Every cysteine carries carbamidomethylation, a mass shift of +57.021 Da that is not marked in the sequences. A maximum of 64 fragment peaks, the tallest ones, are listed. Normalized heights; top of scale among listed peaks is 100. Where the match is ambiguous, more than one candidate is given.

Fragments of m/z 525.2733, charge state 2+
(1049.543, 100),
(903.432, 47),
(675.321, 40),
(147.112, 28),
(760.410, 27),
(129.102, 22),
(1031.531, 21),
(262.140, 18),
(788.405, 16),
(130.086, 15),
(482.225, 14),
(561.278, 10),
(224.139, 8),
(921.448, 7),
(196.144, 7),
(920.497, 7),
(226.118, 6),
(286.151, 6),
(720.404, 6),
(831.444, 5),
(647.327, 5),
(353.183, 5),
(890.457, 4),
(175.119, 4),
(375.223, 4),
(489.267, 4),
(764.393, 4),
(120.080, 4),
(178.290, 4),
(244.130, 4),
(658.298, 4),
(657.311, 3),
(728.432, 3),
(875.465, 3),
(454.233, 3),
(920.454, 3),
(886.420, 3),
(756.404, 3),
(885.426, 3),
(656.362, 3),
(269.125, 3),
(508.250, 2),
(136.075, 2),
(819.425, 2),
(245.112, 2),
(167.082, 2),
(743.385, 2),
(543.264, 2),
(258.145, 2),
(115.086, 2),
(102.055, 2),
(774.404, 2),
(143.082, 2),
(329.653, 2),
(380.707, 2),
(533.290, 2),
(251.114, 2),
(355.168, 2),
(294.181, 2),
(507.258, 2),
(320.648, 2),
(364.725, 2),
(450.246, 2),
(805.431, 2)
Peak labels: 1049.543 is precursor, 903.432 is b7, 675.321 is b5, 147.112 is y1, 760.410 is a6, 129.102 is y1-18, 262.140 is y2, 788.405 is b6, 130.086 is y1-17, 561.278 is b4, 920.497 is y7, 286.151 is b2, 647.327 is a5, 375.223 is y3, 489.267 is y4, 764.393 is y6, 120.080 is imm. F, 244.130 is y2-18, 658.298 is b5-17, 657.311 is b5-18, 885.426 is b7-18, 269.125 is b2-17, 245.112 is y2-17, 543.264 is b4-18, 102.055 is a1, 329.653 is b5-17(2+)
Match: ERFQNLDK
Conf.: 99%
Mods: none
Chemical formula: C45H72N14O15
Mass error: +1.8 ppm
Precursor neutral mass: 1048.532 Da

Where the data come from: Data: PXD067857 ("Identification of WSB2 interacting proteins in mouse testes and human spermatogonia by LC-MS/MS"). Species in the dataset: Homo sapiens and Mus musculus. Sample details: material: testis lysate; treatment: anti-WSB2 pull-down. Proteins were subjected to digestion with trypsin. The mass spectrometer used for acquisition was Orbitrap Fusion Lumos. These are deconvoluted peaks, so an ion of higher charge, the precursor included, can appear at its 1+ m/z.